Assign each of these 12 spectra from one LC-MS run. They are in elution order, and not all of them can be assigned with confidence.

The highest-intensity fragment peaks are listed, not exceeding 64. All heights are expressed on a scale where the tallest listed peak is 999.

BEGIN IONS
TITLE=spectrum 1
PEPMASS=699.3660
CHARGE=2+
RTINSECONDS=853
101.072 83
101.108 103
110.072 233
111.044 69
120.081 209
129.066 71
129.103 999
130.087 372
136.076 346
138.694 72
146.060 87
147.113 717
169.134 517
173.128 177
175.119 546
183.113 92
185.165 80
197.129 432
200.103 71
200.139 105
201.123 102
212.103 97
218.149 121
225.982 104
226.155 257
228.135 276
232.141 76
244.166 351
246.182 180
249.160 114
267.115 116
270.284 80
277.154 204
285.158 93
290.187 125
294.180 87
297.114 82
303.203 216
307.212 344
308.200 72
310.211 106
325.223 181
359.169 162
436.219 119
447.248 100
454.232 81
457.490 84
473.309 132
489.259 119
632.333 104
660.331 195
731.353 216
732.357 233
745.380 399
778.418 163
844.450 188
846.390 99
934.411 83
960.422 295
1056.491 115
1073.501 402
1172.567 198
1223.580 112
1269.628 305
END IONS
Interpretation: KPVLNDQNWAGR, good
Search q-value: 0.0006
Identified fragments:
y1	175.12
y2	232.14
y4	489.26
y6	731.35
y7	846.39
y8	960.42
y9	1073.50
y10	1172.57
y11	1269.63
b2	226.16
b3	325.22
y9-NH3	1056.49
b3-H2O	307.21
b3-NH3	308.20
b7-NH3	778.42
a1	101.11
int. PVL	310.21
Q immonium	101.07

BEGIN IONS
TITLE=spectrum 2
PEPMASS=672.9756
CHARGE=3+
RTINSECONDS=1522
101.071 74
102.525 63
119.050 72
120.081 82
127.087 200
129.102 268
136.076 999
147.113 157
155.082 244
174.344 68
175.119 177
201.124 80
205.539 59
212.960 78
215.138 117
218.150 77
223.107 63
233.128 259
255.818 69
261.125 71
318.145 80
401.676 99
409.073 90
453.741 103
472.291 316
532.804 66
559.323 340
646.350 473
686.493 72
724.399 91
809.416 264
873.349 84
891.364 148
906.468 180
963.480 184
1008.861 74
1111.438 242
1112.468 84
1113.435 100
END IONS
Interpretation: SGC(cam)VRDDTYGPYSSPSLR, good
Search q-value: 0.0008
Identified fragments:
y1	175.12
y4	472.29
y5	559.32
y6	646.35
y7	809.42
y8	906.47
y8^2+	453.74
y9	963.48
b8	891.36
b10	1111.44
b8-H2O	873.35
int. GP-CO	127.09
int. GP	155.08
int. SL	201.12
int. PY-CO	233.13
int. PY	261.13
int. YGP	318.15
Y immonium	136.08

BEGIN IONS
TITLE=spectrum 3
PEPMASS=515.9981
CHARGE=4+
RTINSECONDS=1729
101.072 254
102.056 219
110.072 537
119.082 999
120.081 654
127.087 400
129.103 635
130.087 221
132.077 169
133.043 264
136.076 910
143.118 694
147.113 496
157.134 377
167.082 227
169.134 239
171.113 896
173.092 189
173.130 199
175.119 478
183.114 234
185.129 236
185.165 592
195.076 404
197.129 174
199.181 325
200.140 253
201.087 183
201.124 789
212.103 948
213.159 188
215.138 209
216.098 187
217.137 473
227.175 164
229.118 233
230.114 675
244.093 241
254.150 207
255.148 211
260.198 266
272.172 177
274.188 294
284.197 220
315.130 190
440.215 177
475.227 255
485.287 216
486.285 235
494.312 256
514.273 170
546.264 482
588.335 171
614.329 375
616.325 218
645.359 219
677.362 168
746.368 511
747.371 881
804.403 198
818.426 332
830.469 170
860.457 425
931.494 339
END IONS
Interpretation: TQPNLDNC(cam)PFHDQPHLK, good
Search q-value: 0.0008
Identified fragments:
y1	147.11
y2	260.20
y4	494.31
b2	230.11
y1-H2O	129.10
y1-NH3	130.09
b2-H2O	212.10
Q immonium	101.07
H immonium	110.07
F immonium	120.08
C(cam) immonium	133.04

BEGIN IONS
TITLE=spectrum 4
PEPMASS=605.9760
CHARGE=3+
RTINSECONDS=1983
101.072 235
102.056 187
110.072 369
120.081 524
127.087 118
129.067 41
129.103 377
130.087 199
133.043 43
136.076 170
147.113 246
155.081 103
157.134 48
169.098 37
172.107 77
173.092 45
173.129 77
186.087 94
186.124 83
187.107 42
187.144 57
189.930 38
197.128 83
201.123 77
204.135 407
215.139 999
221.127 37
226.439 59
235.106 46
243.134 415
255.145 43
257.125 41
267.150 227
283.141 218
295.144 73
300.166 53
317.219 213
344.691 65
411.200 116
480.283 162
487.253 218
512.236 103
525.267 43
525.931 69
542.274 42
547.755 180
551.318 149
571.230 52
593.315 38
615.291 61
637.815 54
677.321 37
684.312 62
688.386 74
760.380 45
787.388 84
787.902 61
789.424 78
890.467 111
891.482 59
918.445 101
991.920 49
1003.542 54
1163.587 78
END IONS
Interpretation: LEPGQQC(cam)LTTHAYLGK, tentative; LEPGQQC(cam)LTTHAYIGK, tentative
I/L variants: identical fragment masses.
Identified fragments, taking the likeliest candidate:
y1	147.11
y2	204.14
y3	317.22
y4	480.28
y5	551.32
y6	688.39
y6^2+	344.69
y7	789.42
y8	890.47
y9	1003.54
y10	1163.59
y14^2+	787.39
b2	243.13
b5	525.27
y1-H2O	129.10
y1-NH3	130.09
y2-H2O	186.12
y2-NH3	187.11
y11-NH3^2+	637.82
a2	215.14
int. PG-CO	127.09
int. PG	155.08
int. GQ	186.09
int. AY	235.11
int. QQ	257.13
int. PGQ	283.14
int. PGQQ	411.20
int. PGQQC(cam)	571.23
int. PGQQC(cam)L	684.31
Q immonium	101.07
E immonium	102.06
H immonium	110.07
C(cam) immonium	133.04
Y immonium	136.08
y14^2+ isotope	787.90
y8 isotope	891.48

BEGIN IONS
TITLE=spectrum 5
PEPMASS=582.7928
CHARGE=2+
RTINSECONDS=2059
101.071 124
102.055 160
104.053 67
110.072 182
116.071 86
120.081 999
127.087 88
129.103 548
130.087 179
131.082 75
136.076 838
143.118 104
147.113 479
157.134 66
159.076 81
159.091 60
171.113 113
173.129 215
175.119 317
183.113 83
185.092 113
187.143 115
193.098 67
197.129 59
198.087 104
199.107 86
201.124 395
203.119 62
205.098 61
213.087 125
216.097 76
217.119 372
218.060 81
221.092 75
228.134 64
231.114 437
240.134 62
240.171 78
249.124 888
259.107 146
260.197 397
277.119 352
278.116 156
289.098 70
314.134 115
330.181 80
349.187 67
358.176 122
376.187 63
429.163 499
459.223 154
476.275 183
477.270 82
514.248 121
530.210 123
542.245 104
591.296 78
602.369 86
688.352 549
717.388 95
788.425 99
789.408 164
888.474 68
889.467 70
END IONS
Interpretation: EFVTPDTDIK, firm
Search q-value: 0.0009
Identified fragments:
y1	147.11
y2	260.20
y4	476.28
y5	591.30
y6	688.35
y8	888.47
b2	277.12
b3	376.19
y1-H2O	129.10
y1-NH3	130.09
b2-H2O	259.11
b3-H2O	358.18
b4-H2O	459.22
a1	102.06
a2	249.12
int. TP-CO	171.11
int. VT-CO	173.13
int. VT-H2O	183.11
int. PD-CO	185.09
int. TP	199.11
int. VT	201.12
int. PD	213.09
int. TPD	314.13
int. PDTD	429.16
int. PDTDI	542.25
F immonium	120.08
y8 isotope	889.47

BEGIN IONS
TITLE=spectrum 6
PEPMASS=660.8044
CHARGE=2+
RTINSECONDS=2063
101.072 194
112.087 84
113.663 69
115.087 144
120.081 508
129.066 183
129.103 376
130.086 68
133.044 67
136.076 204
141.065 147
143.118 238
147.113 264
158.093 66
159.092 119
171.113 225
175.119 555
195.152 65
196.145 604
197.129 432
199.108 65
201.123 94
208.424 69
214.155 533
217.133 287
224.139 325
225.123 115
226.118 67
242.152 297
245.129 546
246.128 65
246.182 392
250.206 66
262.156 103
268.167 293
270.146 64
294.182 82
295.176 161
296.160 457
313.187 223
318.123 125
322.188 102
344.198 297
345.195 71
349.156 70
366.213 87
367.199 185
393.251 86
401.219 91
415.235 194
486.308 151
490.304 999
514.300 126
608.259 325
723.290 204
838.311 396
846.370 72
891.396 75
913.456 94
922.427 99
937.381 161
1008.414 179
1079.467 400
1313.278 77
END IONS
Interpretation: QLAAVDDSWC(cam)R, firm
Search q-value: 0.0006
Identified fragments:
y1	175.12
y4	608.26
y5	723.29
y6	838.31
y7	937.38
y8	1008.41
y9	1079.47
b2	242.15
b3	313.19
y1-NH3	158.09
y2-NH3	318.12
b2-H2O	224.14
b2-NH3	225.12
b3-H2O	295.18
b3-NH3	296.16
b4-H2O	366.21
b4-NH3	367.20
a1	101.07
a2	214.16
R-NH3 immonium	112.09
C(cam) immonium	133.04
W immonium	159.09

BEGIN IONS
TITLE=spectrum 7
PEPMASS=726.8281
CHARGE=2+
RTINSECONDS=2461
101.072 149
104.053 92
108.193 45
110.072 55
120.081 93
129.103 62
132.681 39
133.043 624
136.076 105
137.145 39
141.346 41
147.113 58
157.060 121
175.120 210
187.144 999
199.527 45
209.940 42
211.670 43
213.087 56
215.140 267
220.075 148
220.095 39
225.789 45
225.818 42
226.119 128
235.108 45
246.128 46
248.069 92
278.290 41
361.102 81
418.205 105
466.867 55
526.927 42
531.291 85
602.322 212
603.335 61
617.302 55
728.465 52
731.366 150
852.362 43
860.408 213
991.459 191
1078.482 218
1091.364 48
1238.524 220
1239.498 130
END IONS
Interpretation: TLC(cam)SMEEAINER, firm
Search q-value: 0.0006
Identified fragments:
y1	175.12
y3	418.21
y4	531.29
y5	602.32
y6	731.37
y7	860.41
y8	991.46
y9	1078.48
y10	1238.52
b2	215.14
a2	187.14
int. C(cam)S-CO	220.08
int. C(cam)S	248.07
M immonium	104.05
C(cam) immonium	133.04
y5 isotope	603.34

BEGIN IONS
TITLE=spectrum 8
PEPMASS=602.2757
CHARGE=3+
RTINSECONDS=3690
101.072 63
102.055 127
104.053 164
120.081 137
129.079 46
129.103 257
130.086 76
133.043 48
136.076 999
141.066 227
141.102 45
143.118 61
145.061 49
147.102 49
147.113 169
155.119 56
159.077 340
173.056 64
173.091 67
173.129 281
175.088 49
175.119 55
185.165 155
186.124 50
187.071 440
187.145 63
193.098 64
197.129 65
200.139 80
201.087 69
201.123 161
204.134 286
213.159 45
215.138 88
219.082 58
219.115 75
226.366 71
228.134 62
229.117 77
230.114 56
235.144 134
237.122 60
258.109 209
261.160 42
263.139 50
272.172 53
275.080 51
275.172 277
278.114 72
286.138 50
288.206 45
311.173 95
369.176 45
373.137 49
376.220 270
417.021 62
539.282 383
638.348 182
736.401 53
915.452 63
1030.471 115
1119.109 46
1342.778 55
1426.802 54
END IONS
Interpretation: GEADAMSLDGGYVYTAGK, firm
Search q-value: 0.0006
Identified fragments:
y1	147.11
y2	204.13
y3	275.17
y4	376.22
y5	539.28
y6	638.35
y9	915.45
y10	1030.47
b2	187.07
b3	258.11
b4	373.14
y1-H2O	129.10
y1-NH3	130.09
y2-H2O	186.12
y6-NH3^2+	311.17
a2	159.08
a3	230.11
int. DG-CO	145.06
int. DG	173.06
int. TA	173.09
int. SL-CO	173.13
int. EA	201.09
int. SL	201.12
int. MS	219.08
int. LD	229.12
int. YV-CO	235.14
int. YV	263.14
int. GGY	278.11
int. LDG	286.14
E immonium	102.06
M immonium	104.05
Y immonium	136.08

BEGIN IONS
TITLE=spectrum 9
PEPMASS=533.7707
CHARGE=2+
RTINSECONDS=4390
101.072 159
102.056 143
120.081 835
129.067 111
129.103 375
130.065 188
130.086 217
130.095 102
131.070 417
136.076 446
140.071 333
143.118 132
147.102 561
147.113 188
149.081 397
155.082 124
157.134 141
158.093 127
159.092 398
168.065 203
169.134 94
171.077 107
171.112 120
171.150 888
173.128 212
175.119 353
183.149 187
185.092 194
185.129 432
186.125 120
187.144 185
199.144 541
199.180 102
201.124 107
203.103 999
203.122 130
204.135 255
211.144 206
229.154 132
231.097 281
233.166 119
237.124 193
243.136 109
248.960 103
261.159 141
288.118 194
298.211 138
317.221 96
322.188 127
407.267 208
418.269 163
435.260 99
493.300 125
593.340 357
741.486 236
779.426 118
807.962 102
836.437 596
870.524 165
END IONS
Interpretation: TEGWTGLFR, firm
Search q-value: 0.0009
Identified fragments:
y1	175.12
y2	322.19
y5	593.34
y6	779.43
y7	836.44
b2	231.10
b3	288.12
y1-NH3	158.09
a2	203.10
E immonium	102.06
F immonium	120.08
W immonium	159.09

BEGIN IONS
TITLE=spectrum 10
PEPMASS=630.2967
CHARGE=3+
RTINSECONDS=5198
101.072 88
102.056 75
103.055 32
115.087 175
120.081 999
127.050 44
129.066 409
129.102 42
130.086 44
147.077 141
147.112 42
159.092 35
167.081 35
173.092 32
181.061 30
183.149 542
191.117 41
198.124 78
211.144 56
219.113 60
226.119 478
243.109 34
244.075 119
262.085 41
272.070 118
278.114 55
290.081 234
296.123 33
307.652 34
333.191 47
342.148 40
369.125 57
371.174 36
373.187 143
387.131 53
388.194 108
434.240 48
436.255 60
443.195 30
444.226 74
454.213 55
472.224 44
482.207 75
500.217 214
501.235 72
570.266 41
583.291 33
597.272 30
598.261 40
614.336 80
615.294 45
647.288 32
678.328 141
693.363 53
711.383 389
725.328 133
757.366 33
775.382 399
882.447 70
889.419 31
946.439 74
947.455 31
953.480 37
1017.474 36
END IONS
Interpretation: EC(cam)PIPQFAGNPPM(ox)TWK, firm
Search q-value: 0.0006
Identified fragments:
y1	147.11
y2	333.19
y3	434.24
y5	678.33
y6	775.38
y6^2+	388.19
y7	889.42
y8	946.44
y9	1017.47
b2	290.08
b3	387.13
b4	500.22
b5	597.27
b6	725.33
y1-H2O	129.10
y1-NH3	130.09
y5-CH4SO	614.34
y6-CH4SO	711.38
y6-H2O	757.37
y8-CH4SO	882.45
y9-CH4SO	953.48
b2-H2O	272.07
b3-H2O	369.13
b4-H2O	482.21
a1	102.06
a2	262.09
a4	472.22
int. AG	129.07
int. PI-CO	183.15
int. FA-CO	191.12
int. PQ-CO	198.12
int. PI	211.14
int. FA	219.11
int. PQ	226.12
int. AGN	243.11
int. PPM(ox)	342.15
int. C(cam)PI	371.17
int. PQF	373.19
int. PIPQ	436.26
int. PPM(ox)T	443.20
int. PQFA	444.23
int. PQFAGN	615.29
Q immonium	101.07
F immonium	120.08
W immonium	159.09
y8 isotope	947.46

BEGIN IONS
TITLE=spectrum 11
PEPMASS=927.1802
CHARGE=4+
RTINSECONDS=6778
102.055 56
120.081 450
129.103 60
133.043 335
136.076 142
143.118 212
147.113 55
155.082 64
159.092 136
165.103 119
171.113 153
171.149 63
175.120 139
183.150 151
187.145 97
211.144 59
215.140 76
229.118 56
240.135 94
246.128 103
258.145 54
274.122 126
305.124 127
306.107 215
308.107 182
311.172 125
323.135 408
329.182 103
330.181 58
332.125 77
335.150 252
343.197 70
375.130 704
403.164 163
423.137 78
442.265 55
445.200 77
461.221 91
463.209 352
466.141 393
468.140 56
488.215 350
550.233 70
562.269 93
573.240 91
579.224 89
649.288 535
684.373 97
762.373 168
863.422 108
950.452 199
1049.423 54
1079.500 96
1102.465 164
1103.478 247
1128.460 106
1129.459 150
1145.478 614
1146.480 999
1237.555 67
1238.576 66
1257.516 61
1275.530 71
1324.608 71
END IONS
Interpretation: AVSALGNAYFGSGSGPITLDDVEC(cam)SGTESTLWQC(cam)R, good
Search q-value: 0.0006
Identified fragments:
y1	175.12
y2	335.15
y3	463.21
y4	649.29
y5	762.37
y6	863.42
y7	950.45
y8	1079.50
y10	1237.56
y11	1324.61
b2	171.11
b3	258.15
b4	329.18
b5	442.27
b8	684.37
y3-H2O	445.20
b3-H2O	240.14
b4-H2O	311.17
a2	143.12
E immonium	102.06
F immonium	120.08
C(cam) immonium	133.04
Y immonium	136.08
W immonium	159.09
y10 isotope	1238.58

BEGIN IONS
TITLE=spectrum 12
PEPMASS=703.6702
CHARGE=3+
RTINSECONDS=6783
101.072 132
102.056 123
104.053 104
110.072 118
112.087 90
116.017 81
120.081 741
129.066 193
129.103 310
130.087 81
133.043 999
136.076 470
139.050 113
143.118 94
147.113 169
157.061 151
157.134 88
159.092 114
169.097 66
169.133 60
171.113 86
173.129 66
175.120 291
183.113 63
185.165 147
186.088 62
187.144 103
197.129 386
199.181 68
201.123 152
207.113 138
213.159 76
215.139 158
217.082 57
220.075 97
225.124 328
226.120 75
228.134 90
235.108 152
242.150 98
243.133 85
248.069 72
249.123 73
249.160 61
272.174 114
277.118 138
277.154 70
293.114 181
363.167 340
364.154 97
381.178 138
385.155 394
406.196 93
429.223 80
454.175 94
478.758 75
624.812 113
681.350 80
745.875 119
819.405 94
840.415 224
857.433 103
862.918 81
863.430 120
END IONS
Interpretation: (pyro)-QLC(cam)SFEIYEVPWENRR, firm
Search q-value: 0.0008
Identified fragments:
y1	175.12
y6	857.43
y6^2+	429.22
y7^2+	478.76
y9^2+	624.81
y10^2+	681.35
y11^2+	745.88
y12^2+	819.41
y13^2+	862.92
b2	225.12
b3	385.16
y6-NH3	840.42
b2-H2O	207.11
b4-H2O	454.18
a2	197.13
int. SFE	364.15
int. EIY	406.20
Q immonium	101.07
E immonium	102.06
R-NH3 immonium	112.09
F immonium	120.08
C(cam) immonium	133.04
Y immonium	136.08
W immonium	159.09
y13^2+ isotope	863.43

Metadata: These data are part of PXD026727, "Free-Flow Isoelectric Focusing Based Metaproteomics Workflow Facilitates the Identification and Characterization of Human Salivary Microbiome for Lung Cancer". A metaproteomics workflow combining differential centrifugation, filtration and free-flow isoelectric focusing (FFIEF) was developed to reduce host interference and enrich low-abundant bacteria in saliva. Pooled saliva microbiome samples from healthy subjects and lung cancer patients were fractionated into 8 FFIEF fractions and compared to characterise lung cancer-associated bacteria and functions. The proteins were cleaved with trypsin. These are HCD spectra acquired on Q Exactive Plus.